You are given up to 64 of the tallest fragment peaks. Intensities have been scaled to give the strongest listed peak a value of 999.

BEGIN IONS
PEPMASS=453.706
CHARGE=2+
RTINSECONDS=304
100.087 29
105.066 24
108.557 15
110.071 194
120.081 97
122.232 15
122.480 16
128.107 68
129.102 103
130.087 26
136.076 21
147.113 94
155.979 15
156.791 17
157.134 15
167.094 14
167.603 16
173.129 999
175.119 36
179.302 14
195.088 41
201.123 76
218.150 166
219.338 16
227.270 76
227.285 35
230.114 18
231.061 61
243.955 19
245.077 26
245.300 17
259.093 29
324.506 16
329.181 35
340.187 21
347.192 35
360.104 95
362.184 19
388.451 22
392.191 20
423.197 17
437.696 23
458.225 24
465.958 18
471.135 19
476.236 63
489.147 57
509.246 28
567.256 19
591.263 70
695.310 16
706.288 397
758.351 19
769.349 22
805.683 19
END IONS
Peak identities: {"y1 +K": 147.113, "y2 +A": 218.150, "y3 +E": 347.192, "y4 +E": 476.236, "y5 +D": 591.263, "y6 +D": 706.288, "b2 +SI": 201.123, "y1-18": 129.102, "y1-17": 130.087, "y3-18": 329.181, "y4-18": 458.225, "a2": 173.129, "int DD": 231.061, "int DE": 245.077, "int EE": 259.093, "int DDE": 360.104, "int DDEE": 489.147}
Matches:
1. SIDDEEAK, probability 0.99
Calculated mass: 905.3978 Da
Cleavages seen: 6 of 7
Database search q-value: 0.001
Measured neutral mass: 905.397 Da
Peptide ends: one end was not made by the enzyme
Order taken from the database: S1-I2

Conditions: The proteins had been digested by trypsin. The fragmentation method was HCD.